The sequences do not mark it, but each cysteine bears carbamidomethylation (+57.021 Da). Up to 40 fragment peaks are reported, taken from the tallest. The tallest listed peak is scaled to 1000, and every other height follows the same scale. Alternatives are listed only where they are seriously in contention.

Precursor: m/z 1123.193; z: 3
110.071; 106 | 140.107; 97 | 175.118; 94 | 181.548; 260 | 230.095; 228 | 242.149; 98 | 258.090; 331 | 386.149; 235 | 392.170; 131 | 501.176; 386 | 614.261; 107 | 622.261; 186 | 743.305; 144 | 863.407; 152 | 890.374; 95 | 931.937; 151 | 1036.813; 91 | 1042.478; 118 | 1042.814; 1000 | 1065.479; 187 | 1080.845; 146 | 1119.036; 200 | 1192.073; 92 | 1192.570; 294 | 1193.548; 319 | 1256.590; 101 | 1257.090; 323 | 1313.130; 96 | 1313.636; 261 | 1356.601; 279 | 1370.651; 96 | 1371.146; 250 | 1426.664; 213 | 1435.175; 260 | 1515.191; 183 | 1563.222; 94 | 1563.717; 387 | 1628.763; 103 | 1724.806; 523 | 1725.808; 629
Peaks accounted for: y27+++ (1042.814); y16 isotope (1725.808); y16 (1724.806); y27++ (1563.717); y11 (1193.548); y12 (1356.601); y23++ isotope (1313.636); y25++ (1435.175); y24++ isotope (1371.146); y25-NH3++ (1426.664); y9 (1065.479); y5 (622.261); y26++ (1515.191); b7 (743.305); y3 (392.170); immonium H (110.071); y22++ (1256.590); b3 (242.149); y24++ (1370.651); y23++ (1313.130); y1 (175.118); y21++ (1192.073)
Best match: AGLPCQ[+0.9840]DLEFVQFHPTGIYGAGCLITEGCR (confidence 0.75) or anything else (confidence 0.25)

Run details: The study's record names Escherichia coli and Homo sapiens. Conditions of this sample: strain: A549; material: cells; treatment: 4% formaldehyde fixation; dose: 1 mM labeling reagent; time: 30 min labeling; medium: Ham's F-12K with 10% FBS. Digestion: trypsin. How were the spectra acquired? On Orbitrap Eclipse, using HCD.